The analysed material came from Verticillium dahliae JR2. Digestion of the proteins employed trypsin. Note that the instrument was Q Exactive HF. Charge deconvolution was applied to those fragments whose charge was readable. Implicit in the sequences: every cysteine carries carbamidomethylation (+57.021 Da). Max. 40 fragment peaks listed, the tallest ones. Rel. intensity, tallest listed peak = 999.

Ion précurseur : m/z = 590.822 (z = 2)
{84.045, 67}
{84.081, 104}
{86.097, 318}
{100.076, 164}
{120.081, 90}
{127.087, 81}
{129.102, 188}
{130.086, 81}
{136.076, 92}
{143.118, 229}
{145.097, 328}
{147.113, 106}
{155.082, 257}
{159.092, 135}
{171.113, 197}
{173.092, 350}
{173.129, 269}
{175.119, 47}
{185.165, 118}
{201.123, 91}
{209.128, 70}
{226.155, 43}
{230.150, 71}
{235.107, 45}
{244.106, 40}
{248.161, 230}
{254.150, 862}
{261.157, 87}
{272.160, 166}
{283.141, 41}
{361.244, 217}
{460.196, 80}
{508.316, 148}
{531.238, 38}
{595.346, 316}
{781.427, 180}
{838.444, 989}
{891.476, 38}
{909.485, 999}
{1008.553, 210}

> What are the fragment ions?
147.113 is y1, 248.161 is y2, 361.244 is y3, 508.316 is y4, 595.346 is y5, 781.427 is y6, 838.444 is y7, 909.485 is y8, 1008.553 is y9, 173.092 is b2, 272.160 is b3, 129.102 is y1-H2O, 130.086 is y1-NH3, 230.150 is y2-H2O, 891.476 is y8-H2O, 155.082 is b2-H2O, 254.150 is b3-H2O, 145.097 is a2, 143.118 is internal VA-CO, 171.113 is internal VA, 173.129 is internal TV-CO, 201.123 is internal TV, 235.107 is internal SF, 84.081 is immonium K-NH3, 86.097 is immonium L/I, 120.081 is immonium F, 159.092 is immonium W

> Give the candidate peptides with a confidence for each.
* ATVAGWSFLTK, 99%

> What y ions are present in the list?
y1, y2, y3, y4, y5, y6, y7, y8 and y9.

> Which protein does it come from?
Eukaryotic translation initiation factor 3 subunit I (TIF34, A0A2J8CEY5), residues 150 to 160.

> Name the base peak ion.
Ion y8 is the peak at m/z 909.485: the last 8 residues (AGWSFLTK), charge 1+.